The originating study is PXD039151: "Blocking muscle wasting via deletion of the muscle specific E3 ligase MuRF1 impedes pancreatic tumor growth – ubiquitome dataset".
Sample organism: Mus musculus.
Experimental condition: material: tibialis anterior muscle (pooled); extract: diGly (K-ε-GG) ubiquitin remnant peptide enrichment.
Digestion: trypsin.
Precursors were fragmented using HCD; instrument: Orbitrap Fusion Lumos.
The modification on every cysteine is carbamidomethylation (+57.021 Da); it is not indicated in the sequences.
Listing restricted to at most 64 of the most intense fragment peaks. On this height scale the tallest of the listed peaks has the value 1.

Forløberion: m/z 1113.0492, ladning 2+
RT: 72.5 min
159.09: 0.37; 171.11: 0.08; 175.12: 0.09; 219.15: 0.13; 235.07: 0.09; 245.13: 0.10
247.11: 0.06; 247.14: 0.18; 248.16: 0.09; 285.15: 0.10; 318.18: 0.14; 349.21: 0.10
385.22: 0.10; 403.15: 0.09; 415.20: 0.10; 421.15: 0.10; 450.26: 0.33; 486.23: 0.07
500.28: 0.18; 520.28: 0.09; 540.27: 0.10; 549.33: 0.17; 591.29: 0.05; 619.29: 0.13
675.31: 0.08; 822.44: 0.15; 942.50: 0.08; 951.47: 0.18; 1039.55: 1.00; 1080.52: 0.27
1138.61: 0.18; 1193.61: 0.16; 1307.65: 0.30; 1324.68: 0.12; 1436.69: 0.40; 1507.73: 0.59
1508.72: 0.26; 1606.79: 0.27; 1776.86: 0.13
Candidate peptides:
- VVWSM[Oxidation]VAENLEECIVTTTK [99%]
Formula: C96H157N23O33S2; Intensity explained: 55%; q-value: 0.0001; Protein's organism: Mus musculus; Precursor neutral mass: 2224.084 Da
Fragment ions:
159.09	imm W
171.11	internal VA
235.07	internal SM[Oxidation]
248.16	y2
349.21	y3
385.22	b3
421.15	internal WSM[Oxidation]
450.26	y4
549.33	y5
619.29	b5
822.44	y7
951.47	y8
1080.52	y9
1193.61	y10
1307.65	y11
1436.69	y12
1507.73	y13
1606.79	y14
1776.86	y16-CH4SO